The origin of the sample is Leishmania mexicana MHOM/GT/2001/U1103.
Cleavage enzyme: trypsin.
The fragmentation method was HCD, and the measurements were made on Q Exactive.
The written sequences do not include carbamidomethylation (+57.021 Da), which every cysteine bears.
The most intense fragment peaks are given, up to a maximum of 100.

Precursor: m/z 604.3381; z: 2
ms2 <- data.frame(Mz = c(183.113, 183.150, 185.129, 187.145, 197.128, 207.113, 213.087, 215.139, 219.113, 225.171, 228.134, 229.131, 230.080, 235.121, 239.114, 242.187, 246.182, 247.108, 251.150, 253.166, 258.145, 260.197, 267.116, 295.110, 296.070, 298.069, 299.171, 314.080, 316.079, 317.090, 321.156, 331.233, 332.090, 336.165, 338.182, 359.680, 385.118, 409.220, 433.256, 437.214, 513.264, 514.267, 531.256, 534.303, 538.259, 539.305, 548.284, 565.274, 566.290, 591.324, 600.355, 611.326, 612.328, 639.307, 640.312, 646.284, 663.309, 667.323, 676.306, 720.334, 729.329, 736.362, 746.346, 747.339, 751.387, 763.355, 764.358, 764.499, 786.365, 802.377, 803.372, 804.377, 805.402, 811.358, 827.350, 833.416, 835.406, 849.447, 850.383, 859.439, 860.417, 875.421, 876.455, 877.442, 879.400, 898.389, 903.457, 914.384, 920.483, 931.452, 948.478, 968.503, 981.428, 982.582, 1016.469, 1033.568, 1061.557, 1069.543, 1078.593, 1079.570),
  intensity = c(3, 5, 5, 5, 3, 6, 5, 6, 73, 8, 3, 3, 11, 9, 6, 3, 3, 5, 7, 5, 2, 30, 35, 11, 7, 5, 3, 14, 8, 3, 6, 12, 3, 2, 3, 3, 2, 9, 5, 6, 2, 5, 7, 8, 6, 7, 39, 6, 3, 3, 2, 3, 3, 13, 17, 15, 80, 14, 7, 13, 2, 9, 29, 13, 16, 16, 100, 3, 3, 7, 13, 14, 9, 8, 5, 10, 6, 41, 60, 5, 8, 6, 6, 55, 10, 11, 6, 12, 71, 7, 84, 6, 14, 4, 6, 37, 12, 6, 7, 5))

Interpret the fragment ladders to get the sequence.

With a charge of 2+, the precursor at m/z 604.3381 amounts to 1206.662 Da as a neutral molecule.

b series, N-terminal residue first, counted from a proton (1.007):
b? 433.256: +432.249 = a gap, left open
b? 548.284: +115.028 = D
b? 663.309: +115.025 = D
b? 764.358: +101.049 = T
b? 877.442: +113.084 = L/I
b? 948.478: +71.036 = A
b? 1061.557: +113.079 = L/I
From the end of the b ladder to the whole peptide (MH+, less water): 128.10 = K

Result: [432.249 Da]DDTLALK, incomplete where a mass is shown. Leu and Ile weigh the same, so both are written L.

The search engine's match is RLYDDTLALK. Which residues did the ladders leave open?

RLY weighs 432.249, for the gap of 432.249.
The peptide's calculated mass is 1206.661 Da.

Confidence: 99%
Annotated peaks: 260.197: y2, 331.233: y3, 433.256: b3, 548.284: b4, 663.309: b5, 764.358: b6, 877.442: b7, 948.478: b8, 1061.557: b9, 242.187: y2-H2O, 253.166: b2-NH3, 531.256: b4-NH3, 646.284: b5-NH3, 746.346: b6-H2O, 860.417: b7-NH3, 931.452: b8-NH3, 736.362: a6, 849.447: a7, 920.483: a8, 1033.568: a9, 185.129: int(LA), 187.145: int(TL-CO), 197.128: int(TL-H2O), 215.139: int(TL)